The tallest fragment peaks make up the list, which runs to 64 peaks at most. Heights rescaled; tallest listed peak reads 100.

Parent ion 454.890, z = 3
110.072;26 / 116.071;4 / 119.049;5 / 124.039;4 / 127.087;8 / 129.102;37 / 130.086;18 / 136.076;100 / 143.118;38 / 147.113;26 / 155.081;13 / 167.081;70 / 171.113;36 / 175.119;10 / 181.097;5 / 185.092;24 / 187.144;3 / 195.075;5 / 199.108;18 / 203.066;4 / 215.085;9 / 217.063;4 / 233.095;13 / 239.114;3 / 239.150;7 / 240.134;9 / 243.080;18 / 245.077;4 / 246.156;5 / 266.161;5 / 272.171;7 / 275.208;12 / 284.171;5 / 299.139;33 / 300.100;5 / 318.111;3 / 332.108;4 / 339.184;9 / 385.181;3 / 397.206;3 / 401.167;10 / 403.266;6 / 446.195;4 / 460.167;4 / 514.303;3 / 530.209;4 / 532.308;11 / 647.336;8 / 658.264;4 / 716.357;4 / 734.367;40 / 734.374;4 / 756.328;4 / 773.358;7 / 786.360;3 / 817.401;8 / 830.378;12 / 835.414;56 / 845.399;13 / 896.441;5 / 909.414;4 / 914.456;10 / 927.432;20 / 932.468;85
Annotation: 147.11 [y1 +K], 275.21 [y2 +K], 403.27 [y3 +Q], 532.31 [y4 +E], 647.34 [y5 +D], 734.37 [y6 +S], 835.41 [y7 +T], 932.47 [y8 +P], 318.11 [b3 +EMG], 129.10 [y1-H2O], 130.09 [y1-NH3], 514.30 [y4-H2O], 716.36 [y6-H2O], 817.40 [y7-H2O], 914.46 [y8-H2O], 243.08 [b2-H2O], 300.10 [b3-H2O], 233.10 [a2], 332.11 [internal SDE], 401.17 [internal PTSD], 460.17 [internal SDEQ], 530.21 [internal PTSDE], 658.26 [internal PTSDEQ]
Sequences that fit:
  EMGLPTSDEQKK, probability 0.99
Mods: none | Molecular formula: C56H95N15O22S | Monoisotopic mass: 1361.6497 Da | Matched intensity: 41% | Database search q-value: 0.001 | Residues the ladder does not order: E1-G3

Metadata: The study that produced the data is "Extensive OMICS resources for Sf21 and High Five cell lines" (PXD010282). The study covers Spodoptera frugiperda and Trichoplusia ni. Sample conditions: strain: Sf21; material: cells; extract: tryptic peptides, high pH reversed-phase prefractionated; method: MaxQuant Andromeda peak list, HCD FTMS. The proteins underwent trypsin digestion. Fragment m/z values are singly charged equivalents where a charge could be assigned, and as recorded otherwise.